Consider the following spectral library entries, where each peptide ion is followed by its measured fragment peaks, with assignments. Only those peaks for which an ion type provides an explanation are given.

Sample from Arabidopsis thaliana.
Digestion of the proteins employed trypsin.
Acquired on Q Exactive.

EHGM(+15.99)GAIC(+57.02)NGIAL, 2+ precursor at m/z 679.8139
445.19	7 = int. IC(+57.02)NG
513.20	29 = b10-H2O(2+)
522.21	46 = b10(2+)
535.22	4 = b6-CH4SO
571.23	4 = a6
581.22	11 = b6-H2O
599.22	20 = b6
647.32	9 = y6
684.32	4 = a7
712.31	38 = b7
872.35	12 = b8
979.40	20 = b10-CH4SO
986.38	6 = b9
1025.39	28 = b10-H2O
1043.40	100 = b10
1092.49	14 = b11-CH4SO
1128.49	10 = a11
1138.48	7 = b11-H2O
1156.49	17 = b11
Confidence: high
Competing matches: EH(+15.99)GMGAIC(+57.02)NGIAL - very low